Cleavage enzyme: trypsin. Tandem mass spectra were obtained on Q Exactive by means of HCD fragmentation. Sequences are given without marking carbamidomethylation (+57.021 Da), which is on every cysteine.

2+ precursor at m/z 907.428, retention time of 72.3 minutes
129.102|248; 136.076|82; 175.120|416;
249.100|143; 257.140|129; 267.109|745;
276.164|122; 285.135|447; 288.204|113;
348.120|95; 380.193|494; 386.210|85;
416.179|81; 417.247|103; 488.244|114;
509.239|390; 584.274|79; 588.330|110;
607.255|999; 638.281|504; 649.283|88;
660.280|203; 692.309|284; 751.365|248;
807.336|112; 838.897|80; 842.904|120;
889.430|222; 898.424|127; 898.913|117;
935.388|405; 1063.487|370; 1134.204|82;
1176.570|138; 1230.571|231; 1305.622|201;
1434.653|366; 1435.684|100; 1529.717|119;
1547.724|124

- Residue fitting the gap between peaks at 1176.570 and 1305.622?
  The two peaks differ by 129.052; this matches glutamate (E), residue mass 129.043.

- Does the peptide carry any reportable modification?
  Yes, it is modified: acetylation on the N-terminus.

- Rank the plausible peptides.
  (ac)-SHLEELKQDCDELR (99%)

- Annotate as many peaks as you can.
  y1 (175.120); y2 (288.204); y3 (417.247); y5 (692.309); y6 (807.336); y7 (935.388); y8 (1063.487); y9 (1176.570); y10 (1305.622); y11 (1434.653); y12 (1547.724); y13^2 (842.904); b2 (267.109); b3 (380.193); b4 (509.239); b5 (638.281); b6 (751.365); y12-18 (1529.717); b2-18 (249.100); p-18^2 (898.424); p-17^2 (898.913)

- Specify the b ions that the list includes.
  b2, b3, b4, b5 and b6.

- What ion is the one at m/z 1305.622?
  The peak at m/z 1305.622 is assigned to y10, which represents the last 10 residues (ELKQDCDELR), charge 1+.

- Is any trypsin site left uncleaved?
  Count: 1. Location: after K7.

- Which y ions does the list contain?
  y1, y2, y3, y5, y6, y7, y8, y9, y10, y11, y12 and y13.